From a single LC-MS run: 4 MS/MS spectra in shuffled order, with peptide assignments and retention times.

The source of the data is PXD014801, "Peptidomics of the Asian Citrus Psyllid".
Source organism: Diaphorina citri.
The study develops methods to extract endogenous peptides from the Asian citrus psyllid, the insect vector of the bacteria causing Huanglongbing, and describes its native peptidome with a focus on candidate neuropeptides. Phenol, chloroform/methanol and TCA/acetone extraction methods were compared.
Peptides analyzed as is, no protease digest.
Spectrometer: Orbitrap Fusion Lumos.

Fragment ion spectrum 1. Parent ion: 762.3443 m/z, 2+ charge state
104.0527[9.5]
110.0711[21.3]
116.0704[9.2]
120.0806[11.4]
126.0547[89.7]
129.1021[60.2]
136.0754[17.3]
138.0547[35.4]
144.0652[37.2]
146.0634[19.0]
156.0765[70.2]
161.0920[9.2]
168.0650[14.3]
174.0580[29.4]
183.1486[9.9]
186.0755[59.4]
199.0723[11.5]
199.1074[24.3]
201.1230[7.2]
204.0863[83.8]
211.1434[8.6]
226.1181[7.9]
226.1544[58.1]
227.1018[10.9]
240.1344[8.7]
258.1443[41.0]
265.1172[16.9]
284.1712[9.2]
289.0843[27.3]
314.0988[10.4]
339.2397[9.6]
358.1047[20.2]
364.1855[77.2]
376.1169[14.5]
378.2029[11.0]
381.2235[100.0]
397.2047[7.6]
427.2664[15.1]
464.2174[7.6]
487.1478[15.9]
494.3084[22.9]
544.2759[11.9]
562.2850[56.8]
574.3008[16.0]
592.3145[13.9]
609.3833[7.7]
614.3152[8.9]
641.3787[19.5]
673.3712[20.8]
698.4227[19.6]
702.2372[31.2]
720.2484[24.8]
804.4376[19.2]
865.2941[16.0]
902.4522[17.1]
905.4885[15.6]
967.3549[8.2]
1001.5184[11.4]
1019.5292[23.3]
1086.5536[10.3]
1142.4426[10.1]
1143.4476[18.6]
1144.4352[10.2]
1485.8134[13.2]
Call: [Acetyl]-MDSENTYFLPKH
Assignment confidence: very high
Peak assignments: y1 (156.0765), y2 (284.1712), y3 (381.2235), y4 (494.3084), y5 (641.3787), y6 (804.4376), y7 (905.4885), y8 (1019.5292), b1 (174.0580), b2 (289.0843), b3 (376.1169), b6 (720.2484), y8-H2O (1001.5184), b3-H2O (358.1047), b4-H2O (487.1478), b6-H2O (702.2372), b7-H2O (865.2941), a1 (146.0634), int. LPK (339.2397), immonium M (104.0527), immonium H (110.0711), immonium F (120.0806), immonium Y (136.0754)
Eluted at 34.6 min

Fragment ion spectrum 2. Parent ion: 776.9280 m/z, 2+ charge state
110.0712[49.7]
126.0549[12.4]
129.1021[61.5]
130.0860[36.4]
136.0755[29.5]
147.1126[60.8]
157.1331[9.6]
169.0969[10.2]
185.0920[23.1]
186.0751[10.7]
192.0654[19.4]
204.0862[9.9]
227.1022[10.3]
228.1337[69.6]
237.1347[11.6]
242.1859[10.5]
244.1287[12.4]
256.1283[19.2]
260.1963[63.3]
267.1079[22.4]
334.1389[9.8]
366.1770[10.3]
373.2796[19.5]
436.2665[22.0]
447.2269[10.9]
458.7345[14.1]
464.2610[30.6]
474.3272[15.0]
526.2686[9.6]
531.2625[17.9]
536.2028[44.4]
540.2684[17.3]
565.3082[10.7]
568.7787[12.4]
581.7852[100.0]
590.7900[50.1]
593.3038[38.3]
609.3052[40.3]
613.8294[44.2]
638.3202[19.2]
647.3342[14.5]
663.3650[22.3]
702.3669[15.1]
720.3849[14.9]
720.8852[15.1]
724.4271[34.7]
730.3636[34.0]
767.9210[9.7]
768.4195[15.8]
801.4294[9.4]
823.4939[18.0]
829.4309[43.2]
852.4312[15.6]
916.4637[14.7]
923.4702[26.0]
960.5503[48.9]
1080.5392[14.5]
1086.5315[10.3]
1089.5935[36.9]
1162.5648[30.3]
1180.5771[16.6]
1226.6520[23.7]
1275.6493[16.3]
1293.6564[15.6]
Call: LNVHEHVSYTLLK
Assignment confidence: very high
Peak assignments: y1 (147.1126), y2 (260.1963), y3 (373.2796), y4 (474.3272), y6 (724.4271), y7 (823.4939), y8 (960.5503), y9 (1089.5935), y10 (1226.6520), y10^2 (613.8294), y11^2 (663.3650), y12^2 (720.3849), b2 (228.1337), b4 (464.2610), b5 (593.3038), b6 (730.3636), b7 (829.4309), b8 (916.4637), b8^2 (458.7345), b9^2 (540.2684), b10 (1180.5771), b10^2 (590.7900), b11 (1293.6564), b11^2 (647.3342), y1-H2O (129.1021), y1-NH3 (130.0860), y2-H2O (242.1859), b9-H2O^2 (531.2625), b10-H2O (1162.5648), b10-H2O^2 (581.7852), b11-H2O (1275.6493), a4 (436.2665), a5 (565.3082), a6 (702.3669), precursor-H2O^2 (767.9210), precursor-NH3^2 (768.4195), int. VH (237.1347), int. HE (267.1079), int. VHE (366.1770), immonium H (110.0712), immonium Y (136.0755), y12^2 iso1 (720.8852)
Eluted at 29.8 min

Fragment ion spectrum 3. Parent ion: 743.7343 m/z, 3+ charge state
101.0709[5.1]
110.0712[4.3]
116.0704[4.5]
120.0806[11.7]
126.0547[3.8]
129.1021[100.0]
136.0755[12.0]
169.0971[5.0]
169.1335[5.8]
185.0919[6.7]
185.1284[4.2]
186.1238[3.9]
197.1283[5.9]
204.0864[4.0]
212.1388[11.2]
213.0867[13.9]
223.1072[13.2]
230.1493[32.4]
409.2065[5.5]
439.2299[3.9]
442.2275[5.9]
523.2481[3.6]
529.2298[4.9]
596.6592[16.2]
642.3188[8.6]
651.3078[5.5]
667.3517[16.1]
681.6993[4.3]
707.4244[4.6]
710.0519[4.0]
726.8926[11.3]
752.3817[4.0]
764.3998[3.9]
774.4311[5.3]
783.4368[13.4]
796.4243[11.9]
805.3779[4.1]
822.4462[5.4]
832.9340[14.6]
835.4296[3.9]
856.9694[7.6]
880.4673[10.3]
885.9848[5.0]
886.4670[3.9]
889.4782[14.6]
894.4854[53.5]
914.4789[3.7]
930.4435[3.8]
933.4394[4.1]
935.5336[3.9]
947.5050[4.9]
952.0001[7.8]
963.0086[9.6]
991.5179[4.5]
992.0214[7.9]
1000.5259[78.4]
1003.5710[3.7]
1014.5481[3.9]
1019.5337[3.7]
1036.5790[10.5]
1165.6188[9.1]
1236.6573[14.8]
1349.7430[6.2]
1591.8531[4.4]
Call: TKPDPVNQLAETLDRSKIFG
Assignment confidence: very high
Peak assignments: y2 (223.1072), y6 (707.4244), y7 (822.4462), y8 (935.5336), y9 (1036.5790), y10 (1165.6188), y11 (1236.6573), y12 (1349.7430), y14 (1591.8531), y14^2 (796.4243), y16^2 (894.4854), y17^2 (952.0001), y18^2 (1000.5259), y18^3 (667.3517), y19^3 (710.0519), b2 (230.1493), b4 (442.2275), b17^2 (947.5050), y18-H2O^2 (991.5179), y18-NH3^2 (992.0214), b2-H2O (212.1388), int. PV-CO (169.1335), int. PD-CO (185.0919), int. LA (185.1284), int. PV (197.1283), int. PD (213.0867), int. PDPV (409.2065), int. PVNQ (439.2299), int. PDPVN (523.2481), int. PDPVNQ (651.3078), immonium Q (101.0709), immonium F (120.0806)
Eluted at 44.6 min

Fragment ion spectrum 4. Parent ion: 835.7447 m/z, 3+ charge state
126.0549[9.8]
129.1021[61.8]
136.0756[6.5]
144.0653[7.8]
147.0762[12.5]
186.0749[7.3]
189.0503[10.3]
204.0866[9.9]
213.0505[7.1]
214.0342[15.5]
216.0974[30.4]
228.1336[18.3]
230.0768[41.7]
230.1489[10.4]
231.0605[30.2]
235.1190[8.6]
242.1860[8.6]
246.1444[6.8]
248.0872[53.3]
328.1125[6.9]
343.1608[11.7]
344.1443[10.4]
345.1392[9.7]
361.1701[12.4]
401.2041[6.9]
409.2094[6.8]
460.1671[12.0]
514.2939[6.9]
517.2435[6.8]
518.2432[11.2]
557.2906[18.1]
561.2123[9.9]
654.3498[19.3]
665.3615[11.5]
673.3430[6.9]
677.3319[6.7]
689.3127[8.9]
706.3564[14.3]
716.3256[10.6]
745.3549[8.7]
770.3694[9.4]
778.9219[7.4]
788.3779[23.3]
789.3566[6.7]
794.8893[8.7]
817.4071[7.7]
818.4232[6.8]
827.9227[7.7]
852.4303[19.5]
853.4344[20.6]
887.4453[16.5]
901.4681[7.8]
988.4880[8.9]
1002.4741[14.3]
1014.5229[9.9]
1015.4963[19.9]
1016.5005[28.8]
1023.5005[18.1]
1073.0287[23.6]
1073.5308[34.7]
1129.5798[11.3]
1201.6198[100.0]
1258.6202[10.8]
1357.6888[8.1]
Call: TNEDTKVVDETKEVKEEAVIND
Assignment confidence: very high
Peak assignments: y2 (248.0872), y3 (361.1701), y7 (789.3566), b2 (216.0974), b3 (345.1392), b4 (460.1671), b5 (561.2123), b6 (689.3127), b7 (788.3779), b8 (887.4453), b9 (1002.4741), b13^2 (745.3549), b14^2 (794.8893), b18^2 (1023.5005), b19^2 (1073.0287), b20^2 (1129.5798), y2-H2O (230.0768), y2-NH3 (231.0605), y3-H2O (343.1608), y3-NH3 (344.1443), y12-NH3 (1357.6888), y18-H2O^2 (1014.5229), b3-NH3 (328.1125), b7-H2O (770.3694), b19^2 iso1 (1073.5308)
Eluted at 27.6 min